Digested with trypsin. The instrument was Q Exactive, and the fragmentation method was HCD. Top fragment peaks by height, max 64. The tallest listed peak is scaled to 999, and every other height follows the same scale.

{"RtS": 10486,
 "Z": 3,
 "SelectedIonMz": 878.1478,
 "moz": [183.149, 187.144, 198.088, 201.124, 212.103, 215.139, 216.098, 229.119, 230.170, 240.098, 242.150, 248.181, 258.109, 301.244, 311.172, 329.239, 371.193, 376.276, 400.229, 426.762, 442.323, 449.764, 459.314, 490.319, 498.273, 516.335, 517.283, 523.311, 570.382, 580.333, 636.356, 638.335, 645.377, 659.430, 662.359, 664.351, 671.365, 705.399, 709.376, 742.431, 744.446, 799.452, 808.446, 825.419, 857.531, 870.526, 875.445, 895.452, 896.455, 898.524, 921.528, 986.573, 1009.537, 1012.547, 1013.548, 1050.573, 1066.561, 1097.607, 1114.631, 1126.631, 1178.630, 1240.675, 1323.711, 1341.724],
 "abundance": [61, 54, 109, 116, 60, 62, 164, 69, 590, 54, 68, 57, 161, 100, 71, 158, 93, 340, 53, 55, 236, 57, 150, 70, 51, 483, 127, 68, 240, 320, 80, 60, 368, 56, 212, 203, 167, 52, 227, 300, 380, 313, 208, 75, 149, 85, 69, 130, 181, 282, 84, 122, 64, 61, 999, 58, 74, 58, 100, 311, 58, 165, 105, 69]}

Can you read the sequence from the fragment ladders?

Since the precursor at m/z 878.1478 has charge 3+, its neutral mass is 2631.422 Da.

y series, C-terminal residue first, counted from water plus a proton (19.018):
y1 376.276: +357.258 = K(+229.16)
y2 523.311: +147.035 = M(+15.99)
y3 580.333: +57.022 = G
y4 709.376: +129.043 = E
y5 808.446: +99.070 = V
y6 921.528: +113.082 = L/I
y7 1050.573: +129.045 = E
y8 1178.630: +128.057 = Q
From the last y ion to the whole peptide (MH+): 1453.80 = a stretch of undetermined residues

Take a proton (1.007) as the start and read the b series from the N-terminus:
b1 329.239: +328.232 = V with the terminal +229.16
b2 442.323: +113.084 = L/I
b3 570.382: +128.059 = Q
b5 742.431: +172.049 = perhaps D + G (order unknown)
b6 799.452: +57.021 = G
b7 898.524: +99.072 = V
b8 1013.548: +115.024 = D
b9 1126.631: +113.083 = L/I
b10 1240.675: +114.044 = N
b11 1341.724: +101.049 = T

From b 1341.724, y 1178.630 and the neutral mass: 113.08 = L/I

These singly charged ions give only part of the sequence: [TMT6plex]-VLQ[172.049 Da]GVDLNTLQELVEGM[Oxidation]K[TMT6plex]. Mass does not tell L from I, so L stands for either.

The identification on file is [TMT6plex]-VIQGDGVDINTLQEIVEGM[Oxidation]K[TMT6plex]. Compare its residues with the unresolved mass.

172.049 Da is GD, whose residues add up to 172.048.
Total: 2631.420 Da calculated, 2631.422 Da from the precursor.

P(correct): 0.99
Peak labels: 1013.548 b8, 230.170 cleaved tag, 516.335 y3-64, 744.446 y5-64, 645.377 y4-64, 376.276 y1, 580.333 y3, 799.452 b6, 1126.631 b9, 742.431 b5, 898.524 b7, 570.382 b3, 442.323 b2, 709.376 y4, 808.446 y5, 1240.675 b10, 216.098 internal-NT, 258.109 internal-QE, 329.239 b1, 459.314 y2-64, 857.531 y6-64, 986.573 y7-64, 201.124 internal-DI-28, 198.088 internal-NT-18, 1323.711 b11-18, 301.244 a1, 1114.631 y8-64, 371.193 internal-LQE, 870.526 a7, 921.528 y6, 229.119 internal-DI, 1341.724 b11, 242.150 internal-IQ, 523.311 y2, 215.139 internal-TL, 1050.573 y7, 1178.630 y8, 187.144 internal-TL-28, 240.098 internal-QE-18